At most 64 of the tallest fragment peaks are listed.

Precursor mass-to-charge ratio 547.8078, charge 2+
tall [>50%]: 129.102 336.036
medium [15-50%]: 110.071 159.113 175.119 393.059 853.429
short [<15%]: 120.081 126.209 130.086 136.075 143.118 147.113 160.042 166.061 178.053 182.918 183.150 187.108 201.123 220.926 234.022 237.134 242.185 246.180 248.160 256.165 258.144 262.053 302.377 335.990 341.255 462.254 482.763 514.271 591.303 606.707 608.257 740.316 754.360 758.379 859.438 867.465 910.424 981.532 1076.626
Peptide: LKVYESEVK [0.99]
Modifications: none; Precursor error: -0.8 ppm; Observed mass: 1093.601 Da; Residues whose order the peaks leave open: S6-E7
Matched peaks:
147.113 → y1
246.180 → y2
462.254 → y4
591.303 → y5
754.360 → y6
853.429 → y7
981.532 → y8
242.185 → b2
341.255 → b3
129.102 → y1-18
130.086 → y1-17
136.075 → immonium Y

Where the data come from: The sample was digested using trypsin. Spectrometer: Orbitrap Fusion. The peak lists were processed by MaxQuant, which moves fragments of known charge to their 1+ m/z.